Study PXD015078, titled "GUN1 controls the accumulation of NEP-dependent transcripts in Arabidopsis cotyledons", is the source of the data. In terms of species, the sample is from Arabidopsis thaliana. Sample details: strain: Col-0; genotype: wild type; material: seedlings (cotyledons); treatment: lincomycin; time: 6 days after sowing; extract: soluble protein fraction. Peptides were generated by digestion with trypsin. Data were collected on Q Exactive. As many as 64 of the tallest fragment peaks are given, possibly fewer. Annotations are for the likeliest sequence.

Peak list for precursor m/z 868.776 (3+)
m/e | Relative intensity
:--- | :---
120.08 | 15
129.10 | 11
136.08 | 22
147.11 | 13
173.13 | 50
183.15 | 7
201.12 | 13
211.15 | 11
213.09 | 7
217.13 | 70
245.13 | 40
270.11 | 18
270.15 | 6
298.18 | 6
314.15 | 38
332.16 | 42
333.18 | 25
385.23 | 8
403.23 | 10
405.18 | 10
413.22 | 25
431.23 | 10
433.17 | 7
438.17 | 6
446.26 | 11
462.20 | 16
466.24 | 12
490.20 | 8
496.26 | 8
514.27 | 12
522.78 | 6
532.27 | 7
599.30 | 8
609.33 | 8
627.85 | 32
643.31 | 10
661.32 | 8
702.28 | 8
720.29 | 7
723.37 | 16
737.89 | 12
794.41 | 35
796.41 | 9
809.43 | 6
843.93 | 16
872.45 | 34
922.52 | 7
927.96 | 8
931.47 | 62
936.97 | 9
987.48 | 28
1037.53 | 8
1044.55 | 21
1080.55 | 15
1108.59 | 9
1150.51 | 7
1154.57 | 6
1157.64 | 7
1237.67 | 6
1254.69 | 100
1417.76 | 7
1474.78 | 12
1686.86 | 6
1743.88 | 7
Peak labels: {"147.11": "y1", "333.18": "y3", "446.26": "y4", "609.33": "y5", "723.37": "y6", "794.41": "y7", "931.47": "y8", "466.24": "y8^2", "1044.55": "y9", "522.78": "y9^2", "1157.64": "y10", "1254.69": "y11", "627.85": "y11^2", "1417.76": "y12", "1474.78": "y13", "737.89": "y13^2", "1686.86": "y15", "843.93": "y15^2", "1743.88": "y16", "872.45": "y16^2", "936.97": "y17^2", "987.48": "y18^2", "1080.55": "y20^2", "201.12": "b2", "298.18": "b3", "129.10": "y1-18", "1237.67": "y11-17", "927.96": "y17-18^2", "514.27": "b5-18", "173.13": "a2", "183.15": "internal-LP-28", "211.15": "internal-LP", "213.09": "internal-PD", "217.13": "internal-PF-28", "245.13": "internal-PF", "270.11": "internal-GPD", "314.15": "internal-PFS-18", "332.16": "internal-PFS", "431.23": "internal-PFSV", "433.17": "internal-PDGY", "643.31": "internal-PDGYPL", "661.32": "internal-PFSVTE", "120.08": "imm F", "136.08": "imm Y"}
ID: SLPFSVTEGPDGYPLIHANYLGEK - 0.99
Monoisotopic mass: 2603.2908 Da